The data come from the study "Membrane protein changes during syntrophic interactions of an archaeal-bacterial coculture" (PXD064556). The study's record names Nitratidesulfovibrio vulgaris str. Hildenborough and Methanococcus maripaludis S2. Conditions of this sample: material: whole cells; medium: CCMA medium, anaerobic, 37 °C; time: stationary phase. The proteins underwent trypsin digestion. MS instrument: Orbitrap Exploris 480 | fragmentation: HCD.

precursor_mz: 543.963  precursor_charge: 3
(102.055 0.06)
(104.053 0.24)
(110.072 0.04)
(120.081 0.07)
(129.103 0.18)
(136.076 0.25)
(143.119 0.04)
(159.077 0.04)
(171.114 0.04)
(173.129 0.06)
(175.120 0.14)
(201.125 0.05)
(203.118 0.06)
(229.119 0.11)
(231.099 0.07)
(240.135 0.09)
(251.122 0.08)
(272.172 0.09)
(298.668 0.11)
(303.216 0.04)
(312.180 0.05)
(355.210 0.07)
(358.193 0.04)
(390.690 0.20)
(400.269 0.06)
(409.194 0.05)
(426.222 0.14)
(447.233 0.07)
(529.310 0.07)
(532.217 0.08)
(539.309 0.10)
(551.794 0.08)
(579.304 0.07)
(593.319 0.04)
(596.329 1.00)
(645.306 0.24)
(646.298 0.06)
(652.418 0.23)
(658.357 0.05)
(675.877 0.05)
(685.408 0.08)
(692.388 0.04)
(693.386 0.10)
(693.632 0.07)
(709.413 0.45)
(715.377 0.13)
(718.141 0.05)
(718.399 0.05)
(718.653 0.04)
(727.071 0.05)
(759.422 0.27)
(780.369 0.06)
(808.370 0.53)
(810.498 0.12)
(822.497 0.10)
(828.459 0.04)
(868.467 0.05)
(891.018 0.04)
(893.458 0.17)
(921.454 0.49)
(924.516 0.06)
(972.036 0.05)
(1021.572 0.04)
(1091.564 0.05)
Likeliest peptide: MERDIYLIGLNHR
Confidence in the match: probable
Mods: none
Molecular formula: C71H116N22O20S
Theoretical neutral mass: 1628.8457 Da
Explained intensity: 62%
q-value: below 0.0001
From protein: Glutamyl-tRNA reductase (hemA, Q72C23)
Location: 1-13
Neutral mass: 1628.867 Da
Residues whose order the peaks leave open: M1-D4
Ion assignments:
mz,ion
102.055,immonium E
104.053,immonium M
110.072,immonium H
136.076,immonium Y
143.119,IG-CO internal
171.114,IG internal
175.120,y1
201.125,DI-CO internal
229.119,DI internal
298.668,y5++
312.180,y2
355.210,y6++
409.194,y3-NH3
426.222,y3
532.217,b4
539.309,y4
579.304,y5-NH3
596.329,y5
645.306,b5
692.388,y6-NH3
709.413,y6
780.369,a6
808.370,b6
822.497,y7
893.458,a7
921.454,b7
1091.564,b9